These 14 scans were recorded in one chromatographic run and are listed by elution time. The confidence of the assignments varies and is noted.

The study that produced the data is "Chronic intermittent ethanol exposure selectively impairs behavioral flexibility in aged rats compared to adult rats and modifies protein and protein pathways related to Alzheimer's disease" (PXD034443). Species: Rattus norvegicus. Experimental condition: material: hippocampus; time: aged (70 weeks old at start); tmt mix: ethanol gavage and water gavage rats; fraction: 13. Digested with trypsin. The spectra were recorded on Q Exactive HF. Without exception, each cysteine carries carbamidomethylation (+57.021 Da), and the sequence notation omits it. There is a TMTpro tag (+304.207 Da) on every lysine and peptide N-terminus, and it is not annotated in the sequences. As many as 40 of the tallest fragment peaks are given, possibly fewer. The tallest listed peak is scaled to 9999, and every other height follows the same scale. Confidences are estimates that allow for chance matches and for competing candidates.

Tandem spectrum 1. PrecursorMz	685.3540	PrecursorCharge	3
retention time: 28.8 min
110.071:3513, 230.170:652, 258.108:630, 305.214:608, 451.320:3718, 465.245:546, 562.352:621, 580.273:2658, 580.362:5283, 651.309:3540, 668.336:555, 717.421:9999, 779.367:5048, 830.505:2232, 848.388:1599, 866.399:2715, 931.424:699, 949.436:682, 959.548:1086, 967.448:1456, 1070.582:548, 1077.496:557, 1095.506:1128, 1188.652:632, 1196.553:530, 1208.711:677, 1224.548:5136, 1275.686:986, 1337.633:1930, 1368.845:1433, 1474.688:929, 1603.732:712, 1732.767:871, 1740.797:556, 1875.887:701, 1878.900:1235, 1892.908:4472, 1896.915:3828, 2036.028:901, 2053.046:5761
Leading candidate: CDAQSTQEIHEK
Match confidence: very high, 99%
Formula: C73[13C]14H142N20[15N]4O30S
Cleavages seen: 11 of 11
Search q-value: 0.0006
Fragment annotation:
110.071:3513 (immonium H), 230.170:652 (?), 258.108:630 (internal QE), 305.214:608 (intact tag), 451.320:3718 (y1), 465.245:546 (b1), 562.352:621 (y2-18), 580.273:2658 (b2), 580.362:5283 (y2), 651.309:3540 (b3), 668.336:555 (?), 717.421:9999 (y3), 779.367:5048 (b4), 830.505:2232 (y4), 848.388:1599 (b5-18), 866.399:2715 (b5), 931.424:699 (?), 949.436:682 (b6-18), 959.548:1086 (y5), 967.448:1456 (b6), 1070.582:548 (y6-17), 1077.496:557 (b7-18), 1095.506:1128 (b7), 1188.652:632 (y7), 1196.553:530 (a8), 1208.711:677 (?), 1224.548:5136 (b8), 1275.686:986 (y8), 1337.633:1930 (b9), 1368.845:1433 (?), 1474.688:929 (b10), 1603.732:712 (b11), 1732.767:871 (?), 1740.797:556 (?), 1875.887:701 (?), 1878.900:1235 (?), 1892.908:4472 (?), 1896.915:3828 (?), 2036.028:901 (?), 2053.046:5761 (?)

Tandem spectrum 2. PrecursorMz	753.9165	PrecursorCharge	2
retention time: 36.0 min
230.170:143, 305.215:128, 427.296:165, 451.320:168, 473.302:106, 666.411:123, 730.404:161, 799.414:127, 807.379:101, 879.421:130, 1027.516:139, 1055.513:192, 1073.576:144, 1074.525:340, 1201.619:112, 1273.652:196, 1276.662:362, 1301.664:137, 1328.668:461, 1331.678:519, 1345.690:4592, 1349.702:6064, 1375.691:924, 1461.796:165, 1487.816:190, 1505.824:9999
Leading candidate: ETIEQEK with a sodium ion in place of a proton (+21.982 Da) (unlocalised)
Match confidence: low, 40%
Next best: something else, low, 60%
Fragment annotation:
230.170:143 (?), 305.215:128 (intact tag), 427.296:165 (?), 451.320:168 (y1), 473.302:106 (?), 666.411:123 (?), 730.404:161 (y3), 799.414:127 (?), 807.379:101 (?), 879.421:130 (?), 1027.516:139 (?), 1055.513:192 (?), 1073.576:144 (y6), 1074.525:340 (?), 1201.619:112 (?), 1273.652:196 (?), 1276.662:362 (?), 1301.664:137 (?), 1328.668:461 (?), 1331.678:519 (?), 1345.690:4592 (?), 1349.702:6064 (?), 1375.691:924 (?), 1461.796:165 (?), 1487.816:190 (?), 1505.824:9999 (?)

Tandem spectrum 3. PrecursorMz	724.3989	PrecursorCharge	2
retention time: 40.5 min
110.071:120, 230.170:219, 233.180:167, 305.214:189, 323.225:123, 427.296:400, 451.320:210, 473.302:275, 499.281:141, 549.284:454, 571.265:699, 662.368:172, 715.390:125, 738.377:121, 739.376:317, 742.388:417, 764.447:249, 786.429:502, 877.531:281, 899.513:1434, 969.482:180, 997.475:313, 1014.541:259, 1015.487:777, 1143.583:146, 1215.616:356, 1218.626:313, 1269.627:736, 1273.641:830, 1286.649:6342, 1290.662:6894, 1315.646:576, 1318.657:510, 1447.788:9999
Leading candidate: EDIPSEK and a sodium ion in place of a proton (+21.982 Da), position not fixed by the fragments
Match confidence: low, 40%
Next best: something else, low, 60%
Fragment annotation:
110.071:120 (?), 230.170:219 (?), 233.180:167 (?), 305.214:189 (intact tag), 323.225:123 (?), 427.296:400 (?), 451.320:210 (y1), 473.302:275 (?), 499.281:141 (?), 549.284:454 (?), 571.265:699 (b2), 662.368:172 (?), 715.390:125 (p-18^2), 738.377:121 (?), 739.376:317 (?), 742.388:417 (?), 764.447:249 (y4), 786.429:502 (?), 877.531:281 (y5), 899.513:1434 (?), 969.482:180 (a6), 997.475:313 (b6), 1014.541:259 (y6), 1015.487:777 (?), 1143.583:146 (?), 1215.616:356 (?), 1218.626:313 (?), 1269.627:736 (?), 1273.641:830 (?), 1286.649:6342 (?), 1290.662:6894 (?), 1315.646:576 (?), 1318.657:510 (?), 1447.788:9999 (p)

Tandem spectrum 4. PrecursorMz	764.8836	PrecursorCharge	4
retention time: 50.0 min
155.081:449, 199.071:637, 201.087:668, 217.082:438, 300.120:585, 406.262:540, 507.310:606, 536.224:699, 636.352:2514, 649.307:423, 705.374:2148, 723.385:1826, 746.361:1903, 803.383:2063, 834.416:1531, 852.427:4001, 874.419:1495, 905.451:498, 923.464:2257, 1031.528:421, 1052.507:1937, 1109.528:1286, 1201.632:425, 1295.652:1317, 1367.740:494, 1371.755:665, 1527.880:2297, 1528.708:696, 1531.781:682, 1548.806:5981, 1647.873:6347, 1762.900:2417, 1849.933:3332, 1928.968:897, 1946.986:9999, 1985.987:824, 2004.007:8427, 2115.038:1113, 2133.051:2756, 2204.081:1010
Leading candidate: TTESEAEGPSDVPRPGPAVAGPLNSCR selected as M+1
Match confidence: very high, 99%
Formula: C121[13C]7H208N36[15N]2O46S
Cleavages seen: 18 of 26
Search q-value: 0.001
Fragment annotation:
155.081:449 (internal GP), 199.071:637 (internal ES-18), 201.087:668 (internal EA), 217.082:438 (internal ES), 300.120:585 (internal PSD), 406.262:540 (b1), 507.310:606 (b2), 536.224:699 (y4), 636.352:2514 (b3), 649.307:423 (y5), 705.374:2148 (b4-18), 723.385:1826 (b4), 746.361:1903 (y6), 803.383:2063 (y7), 834.416:1531 (b5-18), 852.427:4001 (b5), 874.419:1495 (y8), 905.451:498 (b6-18), 923.464:2257 (b6), 1031.528:421 (?), 1052.507:1937 (b7), 1109.528:1286 (b8), 1201.632:425 (?), 1295.652:1317 (y13), 1367.740:494 (?), 1371.755:665 (?), 1527.880:2297 (?), 1528.708:696 (?), 1531.781:682 (y15-17), 1548.806:5981 (y15), 1647.873:6347 (y16), 1762.900:2417 (y17), 1849.933:3332 (y18), 1928.968:897 (y19-18), 1946.986:9999 (y19), 1985.987:824 (y20-18), 2004.007:8427 (y20), 2115.038:1113 (y21-18), 2133.051:2756 (y21), 2204.081:1010 (y22)

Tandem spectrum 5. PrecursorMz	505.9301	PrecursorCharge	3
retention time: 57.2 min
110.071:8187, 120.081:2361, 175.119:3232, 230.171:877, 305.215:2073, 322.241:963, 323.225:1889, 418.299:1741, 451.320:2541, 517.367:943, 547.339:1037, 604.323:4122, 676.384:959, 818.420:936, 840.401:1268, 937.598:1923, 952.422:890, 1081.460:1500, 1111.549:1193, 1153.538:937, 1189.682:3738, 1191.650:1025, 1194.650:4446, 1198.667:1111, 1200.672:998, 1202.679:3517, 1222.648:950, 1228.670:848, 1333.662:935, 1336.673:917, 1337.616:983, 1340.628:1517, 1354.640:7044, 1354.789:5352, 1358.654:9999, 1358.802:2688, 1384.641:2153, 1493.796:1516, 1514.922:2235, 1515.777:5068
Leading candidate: IEEVDAQMVR, carrying a sodium ion in place of a proton (+21.982 Da) at an undetermined site
Match confidence: high, 90%
Fragment annotation:
110.071:8187 (?), 120.081:2361 (?), 175.119:3232 (y1), 230.171:877 (?), 305.215:2073 (intact tag), 322.241:963 (?), 323.225:1889 (?), 418.299:1741 (b1), 451.320:2541 (?), 517.367:943 (?), 547.339:1037 (b2), 604.323:4122 (y5), 676.384:959 (b3), 818.420:936 (?), 840.401:1268 (y7), 937.598:1923 (?), 952.422:890 (y8-17), 1081.460:1500 (y9-17), 1111.549:1193 (b7), 1153.538:937 (?), 1189.682:3738 (?), 1191.650:1025 (?), 1194.650:4446 (?), 1198.667:1111 (?), 1200.672:998 (?), 1202.679:3517 (?), 1222.648:950 (?), 1228.670:848 (?), 1333.662:935 (?), 1336.673:917 (?), 1337.616:983 (?), 1340.628:1517 (?), 1354.640:7044 (?), 1354.789:5352 (?), 1358.654:9999 (?), 1358.802:2688 (?), 1384.641:2153 (?), 1493.796:1516 (?), 1514.922:2235 (?), 1515.777:5068 (p)

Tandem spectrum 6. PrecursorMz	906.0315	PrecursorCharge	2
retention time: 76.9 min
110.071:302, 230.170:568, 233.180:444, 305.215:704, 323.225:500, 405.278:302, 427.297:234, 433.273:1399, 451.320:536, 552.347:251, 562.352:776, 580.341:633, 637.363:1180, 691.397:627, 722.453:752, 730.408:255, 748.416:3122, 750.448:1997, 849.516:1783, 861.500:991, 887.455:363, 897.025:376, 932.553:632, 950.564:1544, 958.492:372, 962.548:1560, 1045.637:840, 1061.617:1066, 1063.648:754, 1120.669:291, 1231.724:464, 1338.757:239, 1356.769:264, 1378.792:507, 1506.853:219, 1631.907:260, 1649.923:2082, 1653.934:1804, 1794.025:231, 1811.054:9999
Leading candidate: QFGIVTIGEE(-h2o)K
Match confidence: moderate, 75%
Next best: QFGIVTIGE(-h2o)EK, very low, 10%
Localization is not certain.
Fragment annotation under the best match:
110.071:302 (?), 230.170:568 (?), 233.180:444 (?), 305.215:704 (intact tag), 323.225:500 (?), 405.278:302 (a1), 427.297:234 (?), 433.273:1399 (b1), 451.320:536 (y1), 552.347:251 (a2), 562.352:776 (y2), 580.341:633 (b2), 637.363:1180 (b3), 691.397:627 (y3), 722.453:752 (a4), 730.408:255 (y4-18), 748.416:3122 (y4), 750.448:1997 (b4), 849.516:1783 (b5), 861.500:991 (y5), 887.455:363 (?), 897.025:376 (p-18^2), 932.553:632 (b6-18), 950.564:1544 (b6), 958.492:372 (?), 962.548:1560 (y6), 1045.637:840 (b7-18), 1061.617:1066 (y7), 1063.648:754 (b7), 1120.669:291 (b8), 1231.724:464 (y9), 1338.757:239 (?), 1356.769:264 (?), 1378.792:507 (y10), 1506.853:219 (?), 1631.907:260 (?), 1649.923:2082 (?), 1653.934:1804 (?), 1794.025:231 (?), 1811.054:9999 (p)

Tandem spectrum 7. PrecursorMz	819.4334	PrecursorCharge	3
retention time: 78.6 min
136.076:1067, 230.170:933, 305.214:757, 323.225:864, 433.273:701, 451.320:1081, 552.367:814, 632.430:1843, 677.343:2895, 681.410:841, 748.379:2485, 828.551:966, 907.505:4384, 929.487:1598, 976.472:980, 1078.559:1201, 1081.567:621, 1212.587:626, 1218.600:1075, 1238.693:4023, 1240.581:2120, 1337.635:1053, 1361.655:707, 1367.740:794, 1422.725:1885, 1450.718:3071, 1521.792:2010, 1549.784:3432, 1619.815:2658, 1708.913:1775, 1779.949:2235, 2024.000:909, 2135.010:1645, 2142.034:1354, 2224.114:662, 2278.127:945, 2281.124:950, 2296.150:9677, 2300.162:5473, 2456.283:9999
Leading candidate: QEDAPMIEPLVPEETK + a sodium ion in place of a proton (+21.982 Da) (site open)
Match confidence: high, 90%
Fragment annotation:
136.076:1067 (?), 230.170:933 (?), 305.214:757 (intact tag), 323.225:864 (?), 433.273:701 (b1), 451.320:1081 (y1), 552.367:814 (y2), 632.430:1843 (?), 677.343:2895 (b3), 681.410:841 (y3), 748.379:2485 (b4), 828.551:966 (?), 907.505:4384 (y5), 929.487:1598 (?), 976.472:980 (b6), 1078.559:1201 (?), 1081.567:621 (?), 1212.587:626 (a8), 1218.600:1075 (?), 1238.693:4023 (?), 1240.581:2120 (b8), 1337.635:1053 (b9), 1361.655:707 (?), 1367.740:794 (y9), 1422.725:1885 (a10), 1450.718:3071 (b10), 1521.792:2010 (a11), 1549.784:3432 (b11), 1619.815:2658 (?), 1708.913:1775 (y12), 1779.949:2235 (y13), 2024.000:909 (?), 2135.010:1645 (?), 2142.034:1354 (?), 2224.114:662 (?), 2278.127:945 (?), 2281.124:950 (?), 2296.150:9677 (?), 2300.162:5473 (?), 2456.283:9999 (p)

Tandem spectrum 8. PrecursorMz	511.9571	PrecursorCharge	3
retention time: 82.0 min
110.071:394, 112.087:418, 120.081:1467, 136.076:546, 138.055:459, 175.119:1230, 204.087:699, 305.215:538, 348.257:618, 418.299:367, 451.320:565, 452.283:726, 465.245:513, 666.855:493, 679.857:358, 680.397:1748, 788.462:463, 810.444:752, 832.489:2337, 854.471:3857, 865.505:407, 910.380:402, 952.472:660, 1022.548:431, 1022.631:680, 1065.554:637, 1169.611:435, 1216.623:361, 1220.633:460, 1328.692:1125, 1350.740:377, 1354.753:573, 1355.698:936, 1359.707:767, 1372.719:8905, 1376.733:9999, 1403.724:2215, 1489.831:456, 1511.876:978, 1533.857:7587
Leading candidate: FIDTTLAITGR with a sodium ion in place of a proton (+21.982 Da); the site is not settled
Match confidence: very low, 30%
Next best: something else, moderate, 70%
Fragment annotation:
110.071:394 (?), 112.087:418 (immonium R-17), 120.081:1467 (immonium F), 136.076:546 (?), 138.055:459 (?), 175.119:1230 (y1), 204.087:699 (?), 305.215:538 (intact tag), 348.257:618 (?), 418.299:367 (?), 451.320:565 (?), 452.283:726 (b1), 465.245:513 (?), 666.855:493 (?), 679.857:358 (?), 680.397:1748 (?), 788.462:463 (?), 810.444:752 (?), 832.489:2337 (y8), 854.471:3857 (?), 865.505:407 (?), 910.380:402 (?), 952.472:660 (y9-17), 1022.548:431 (?), 1022.631:680 (?), 1065.554:637 (y10-17), 1169.611:435 (?), 1216.623:361 (?), 1220.633:460 (?), 1328.692:1125 (?), 1350.740:377 (?), 1354.753:573 (?), 1355.698:936 (?), 1359.707:767 (?), 1372.719:8905 (?), 1376.733:9999 (?), 1403.724:2215 (?), 1489.831:456 (?), 1511.876:978 (?), 1533.857:7587 (p)

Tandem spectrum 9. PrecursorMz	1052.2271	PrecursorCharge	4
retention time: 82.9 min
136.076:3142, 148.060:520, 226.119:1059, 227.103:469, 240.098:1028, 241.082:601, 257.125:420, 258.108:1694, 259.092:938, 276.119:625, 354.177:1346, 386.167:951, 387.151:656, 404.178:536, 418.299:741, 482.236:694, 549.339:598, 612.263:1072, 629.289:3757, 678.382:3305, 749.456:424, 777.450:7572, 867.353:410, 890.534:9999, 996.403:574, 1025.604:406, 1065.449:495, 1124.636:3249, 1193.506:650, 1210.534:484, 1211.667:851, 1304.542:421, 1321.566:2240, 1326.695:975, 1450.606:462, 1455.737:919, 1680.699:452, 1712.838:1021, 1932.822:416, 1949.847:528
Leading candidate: LMEVLYASDEQEGQTEEPEVEEQTHDQQPQQQE
Match confidence: high, 90%
Formula: C169[13C]7H270N44[15N]2O71S
Cleavages seen: 15 of 32
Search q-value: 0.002
Fragment annotation:
136.076:3142 (immonium Y), 148.060:520 (y1), 226.119:1059 (internal QP), 227.103:469 (internal EP), 240.098:1028 (?), 241.082:601 (?), 257.125:420 (internal QQ), 258.108:1694 (y2-18), 259.092:938 (y2-17), 276.119:625 (y2), 354.177:1346 (internal QQP), 386.167:951 (y3-18), 387.151:656 (y3-17), 404.178:536 (y3), 418.299:741 (b1), 482.236:694 (internal QQPQ), 549.339:598 (b2), 612.263:1072 (y5-17), 629.289:3757 (y5), 678.382:3305 (b3), 749.456:424 (a4), 777.450:7572 (b4), 867.353:410 (?), 890.534:9999 (b5), 996.403:574 (?), 1025.604:406 (?), 1065.449:495 (?), 1124.636:3249 (b7), 1193.506:650 (?), 1210.534:484 (?), 1211.667:851 (b8), 1304.542:421 (?), 1321.566:2240 (?), 1326.695:975 (b9), 1450.606:462 (?), 1455.737:919 (b10), 1680.699:452 (?), 1712.838:1021 (b12), 1932.822:416 (y16-17), 1949.847:528 (y16)

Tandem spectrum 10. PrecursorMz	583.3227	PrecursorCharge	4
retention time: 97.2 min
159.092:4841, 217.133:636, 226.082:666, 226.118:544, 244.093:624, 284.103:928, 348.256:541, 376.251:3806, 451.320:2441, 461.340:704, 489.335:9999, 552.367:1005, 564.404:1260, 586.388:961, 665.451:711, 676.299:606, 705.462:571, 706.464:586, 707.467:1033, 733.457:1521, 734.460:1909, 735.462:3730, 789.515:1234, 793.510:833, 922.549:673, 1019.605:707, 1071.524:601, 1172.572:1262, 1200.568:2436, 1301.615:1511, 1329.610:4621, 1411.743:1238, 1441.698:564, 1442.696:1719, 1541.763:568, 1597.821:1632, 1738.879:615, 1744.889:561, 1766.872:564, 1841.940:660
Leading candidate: no reliable match

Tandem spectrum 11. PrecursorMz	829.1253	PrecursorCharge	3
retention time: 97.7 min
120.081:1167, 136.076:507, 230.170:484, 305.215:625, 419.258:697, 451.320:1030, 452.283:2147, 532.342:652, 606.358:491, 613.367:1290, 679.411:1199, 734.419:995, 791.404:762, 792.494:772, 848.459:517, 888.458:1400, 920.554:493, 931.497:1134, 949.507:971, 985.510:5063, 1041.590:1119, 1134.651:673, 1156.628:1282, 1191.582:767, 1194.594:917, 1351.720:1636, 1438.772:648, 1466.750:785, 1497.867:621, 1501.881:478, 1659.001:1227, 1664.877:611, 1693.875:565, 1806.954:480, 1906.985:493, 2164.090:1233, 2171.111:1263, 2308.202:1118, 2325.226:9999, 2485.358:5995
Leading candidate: unassigned

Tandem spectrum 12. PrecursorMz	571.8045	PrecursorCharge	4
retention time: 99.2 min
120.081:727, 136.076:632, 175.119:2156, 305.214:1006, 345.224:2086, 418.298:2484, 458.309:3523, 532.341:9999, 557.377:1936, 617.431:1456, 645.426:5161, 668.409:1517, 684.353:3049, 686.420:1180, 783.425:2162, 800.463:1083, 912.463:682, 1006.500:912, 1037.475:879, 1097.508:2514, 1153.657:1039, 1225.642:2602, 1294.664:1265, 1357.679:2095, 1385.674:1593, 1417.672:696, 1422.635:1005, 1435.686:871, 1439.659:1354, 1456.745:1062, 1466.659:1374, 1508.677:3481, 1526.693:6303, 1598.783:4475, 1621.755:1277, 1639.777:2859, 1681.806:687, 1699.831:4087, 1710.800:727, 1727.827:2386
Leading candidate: LNIISNLDCVNEVIGIR and a calcium ion in place of two protons (+37.947 Da), position not fixed by the fragments
Match confidence: high, 90%
Fragment annotation:
120.081:727 (?), 136.076:632 (?), 175.119:2156 (y1), 305.214:1006 (intact tag), 345.224:2086 (y3), 418.298:2484 (b1), 458.309:3523 (y4), 532.341:9999 (b2), 557.377:1936 (y5), 617.431:1456 (a3), 645.426:5161 (b3), 668.409:1517 (y6-18), 684.353:3049 (?), 686.420:1180 (y6), 783.425:2162 (?), 800.463:1083 (y7), 912.463:682 (?), 1006.500:912 (?), 1037.475:879 (?), 1097.508:2514 (?), 1153.657:1039 (?), 1225.642:2602 (b8), 1294.664:1265 (?), 1357.679:2095 (a9), 1385.674:1593 (b9), 1417.672:696 (?), 1422.635:1005 (y12-17), 1435.686:871 (?), 1439.659:1354 (y12), 1456.745:1062 (?), 1466.659:1374 (?), 1508.677:3481 (y13-18), 1526.693:6303 (y13), 1598.783:4475 (b11), 1621.755:1277 (y14-18), 1639.777:2859 (y14), 1681.806:687 (?), 1699.831:4087 (a12), 1710.800:727 (b12-17), 1727.827:2386 (b12)

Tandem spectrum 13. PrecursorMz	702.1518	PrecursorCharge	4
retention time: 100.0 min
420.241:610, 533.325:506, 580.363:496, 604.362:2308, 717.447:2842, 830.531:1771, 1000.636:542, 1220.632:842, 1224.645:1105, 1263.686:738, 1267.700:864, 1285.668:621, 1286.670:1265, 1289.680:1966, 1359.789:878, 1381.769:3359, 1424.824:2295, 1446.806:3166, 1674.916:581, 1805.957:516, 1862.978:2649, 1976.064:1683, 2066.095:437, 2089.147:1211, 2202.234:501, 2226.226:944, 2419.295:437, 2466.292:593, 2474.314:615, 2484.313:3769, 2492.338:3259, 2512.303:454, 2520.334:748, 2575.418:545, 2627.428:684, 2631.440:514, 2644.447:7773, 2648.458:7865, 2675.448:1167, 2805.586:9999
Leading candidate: DLAILLGMLDPAEKDEK with a sodium ion in place of a proton (+21.982 Da); the site is not settled
Match confidence: high, 90%
Fragment annotation:
420.241:610 (b1), 533.325:506 (b2), 580.363:496 (y2), 604.362:2308 (b3), 717.447:2842 (b4), 830.531:1771 (b5), 1000.636:542 (b7), 1220.632:842 (?), 1224.645:1105 (?), 1263.686:738 (?), 1267.700:864 (?), 1285.668:621 (?), 1286.670:1265 (?), 1289.680:1966 (?), 1359.789:878 (?), 1381.769:3359 (b10), 1424.824:2295 (y7), 1446.806:3166 (?), 1674.916:581 (y9), 1805.957:516 (y10), 1862.978:2649 (y11), 1976.064:1683 (y12), 2066.095:437 (?), 2089.147:1211 (y13), 2202.234:501 (y14), 2226.226:944 (b15), 2419.295:437 (?), 2466.292:593 (?), 2474.314:615 (?), 2484.313:3769 (?), 2492.338:3259 (?), 2512.303:454 (?), 2520.334:748 (?), 2575.418:545 (?), 2627.428:684 (?), 2631.440:514 (?), 2644.447:7773 (?), 2648.458:7865 (?), 2675.448:1167 (?), 2805.586:9999 (p)

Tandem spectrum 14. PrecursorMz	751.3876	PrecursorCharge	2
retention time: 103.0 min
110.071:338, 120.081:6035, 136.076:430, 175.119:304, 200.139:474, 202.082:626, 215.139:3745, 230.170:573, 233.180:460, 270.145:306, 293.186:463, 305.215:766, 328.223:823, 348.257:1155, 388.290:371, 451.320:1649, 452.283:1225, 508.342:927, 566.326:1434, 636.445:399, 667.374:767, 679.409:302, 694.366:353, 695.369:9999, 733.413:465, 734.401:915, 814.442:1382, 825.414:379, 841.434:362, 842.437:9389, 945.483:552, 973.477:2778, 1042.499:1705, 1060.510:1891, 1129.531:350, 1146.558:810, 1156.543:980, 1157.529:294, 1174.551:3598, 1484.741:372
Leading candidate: FNEFMSNILT(-h2o)
Match confidence: high, 85%
Next best: something else, very low, 15%
Formula: C63[13C]7H105N13[15N]2O19S
Cleavages seen: 8 of 9
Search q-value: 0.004
Fragment annotation:
110.071:338 (?), 120.081:6035 (immonium F), 136.076:430 (?), 175.119:304 (?), 200.139:474 (?), 202.082:626 (internal SN), 215.139:3745 (y2), 230.170:573 (?), 233.180:460 (?), 270.145:306 (?), 293.186:463 (?), 305.215:766 (intact tag), 328.223:823 (y3), 348.257:1155 (?), 388.290:371 (?), 451.320:1649 (?), 452.283:1225 (b1), 508.342:927 (?), 566.326:1434 (b2), 636.445:399 (?), 667.374:767 (a3), 679.409:302 (?), 694.366:353 (?), 695.369:9999 (b3), 733.413:465 (?), 734.401:915 (?), 814.442:1382 (a4), 825.414:379 (b4-17), 841.434:362 (?), 842.437:9389 (b4), 945.483:552 (a5), 973.477:2778 (b5), 1042.499:1705 (b6-18), 1060.510:1891 (b6), 1129.531:350 (?), 1146.558:810 (a7), 1156.543:980 (b7-18), 1157.529:294 (b7-17), 1174.551:3598 (b7), 1484.741:372 (?)